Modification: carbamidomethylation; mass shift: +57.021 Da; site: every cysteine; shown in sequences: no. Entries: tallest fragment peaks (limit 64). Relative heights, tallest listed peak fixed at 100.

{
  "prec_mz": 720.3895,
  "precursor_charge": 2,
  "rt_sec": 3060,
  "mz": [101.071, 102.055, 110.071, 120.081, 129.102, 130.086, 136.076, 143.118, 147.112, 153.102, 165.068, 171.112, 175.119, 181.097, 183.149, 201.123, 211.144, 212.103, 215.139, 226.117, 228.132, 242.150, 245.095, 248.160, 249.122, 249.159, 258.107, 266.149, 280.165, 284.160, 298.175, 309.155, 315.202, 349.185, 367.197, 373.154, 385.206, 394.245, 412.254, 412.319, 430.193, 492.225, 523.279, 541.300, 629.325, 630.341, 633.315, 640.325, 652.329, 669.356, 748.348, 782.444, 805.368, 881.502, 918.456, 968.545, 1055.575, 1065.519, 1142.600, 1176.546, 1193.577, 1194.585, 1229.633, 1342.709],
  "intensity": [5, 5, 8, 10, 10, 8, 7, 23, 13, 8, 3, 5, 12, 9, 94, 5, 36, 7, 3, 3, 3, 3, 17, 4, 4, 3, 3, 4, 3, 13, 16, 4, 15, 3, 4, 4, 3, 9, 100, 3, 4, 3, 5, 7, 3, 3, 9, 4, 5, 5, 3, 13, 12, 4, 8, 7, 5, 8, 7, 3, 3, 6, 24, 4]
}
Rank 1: PLSSSSVLQEPPAK
Posterior probability: 99%
Elemental formula: C63H106N16O22 | Precursor mass error: -1.6 ppm | Intensity explained: 66% | Backbone bonds with an ion: 12 of 13 | Measured neutral mass: 1438.764 Da | Residues whose order the peaks leave open: P12-A13
Ions assigned: 101.071 -> Q immonium; 102.055 -> E immonium; 129.102 -> y1-H2O; 130.086 -> y1-NH3; 147.112 -> y1; 183.149 -> a2; 201.123 -> y2-NH3; 211.144 -> b2; 242.150 -> internal-LQ; 258.107 -> internal-QE; 266.149 -> internal-PPA; 280.165 -> b3-H2O; 298.175 -> b3; 315.202 -> y3; 367.197 -> b4-H2O; 385.206 -> b4; 394.245 -> y4-H2O; 412.254 -> y4; 523.279 -> y5-H2O; 541.300 -> y5; 640.325 -> b7-H2O; 652.329 -> y6-NH3; 669.356 -> y6; 782.444 -> y7; 881.502 -> y8; 968.545 -> y9; 1055.575 -> y10; 1142.600 -> y11; 1229.633 -> y12; 1342.709 -> y13

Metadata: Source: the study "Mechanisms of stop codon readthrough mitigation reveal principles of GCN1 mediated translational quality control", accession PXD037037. Species in the dataset: Caenorhabditis elegans and Homo sapiens. Proteins were cut into peptides with trypsin. Data were collected with HCD fragmentation on Q Exactive HF.